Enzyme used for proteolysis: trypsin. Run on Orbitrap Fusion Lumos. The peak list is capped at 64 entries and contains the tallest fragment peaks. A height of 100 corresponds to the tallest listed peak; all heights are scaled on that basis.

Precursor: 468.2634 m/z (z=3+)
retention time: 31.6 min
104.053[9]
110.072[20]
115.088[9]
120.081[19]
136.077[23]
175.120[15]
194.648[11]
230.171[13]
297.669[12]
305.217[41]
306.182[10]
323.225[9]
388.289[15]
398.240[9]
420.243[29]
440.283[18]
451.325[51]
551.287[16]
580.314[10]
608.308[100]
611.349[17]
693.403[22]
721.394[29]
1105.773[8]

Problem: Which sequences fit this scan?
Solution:
1) [+304.2071]-DMGLAC[+57.0215]K[+304.2071] [0.99]

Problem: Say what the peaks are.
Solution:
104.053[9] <immonium M>
110.072[20] <?>
115.088[9] <?>
120.081[19] <?>
136.077[23] <?>
175.120[15] <?>
194.648[11] <?>
230.171[13] <?>
297.669[12] <y2-NH3++>
305.217[41] <tag ion>
306.182[10] <y2++>
323.225[9] <?>
388.289[15] <?>
398.240[9] <y4++>
420.243[29] <b1>
440.283[18] <?>
451.325[51] <y1>
551.287[16] <b2>
580.314[10] <a3>
608.308[100] <b3>
611.349[17] <y2>
693.403[22] <a4>
721.394[29] <b4>
1105.773[8] <?>

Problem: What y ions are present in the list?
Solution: y1, y2 and y4.

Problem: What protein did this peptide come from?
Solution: Cytochrome c oxidase assembly factor 7 (Coa7, Q921H9), residues 167 to 173.

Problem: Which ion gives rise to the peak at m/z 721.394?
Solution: m/z 721.394 = b4; the first 4 residues (DMGL), charge 1+.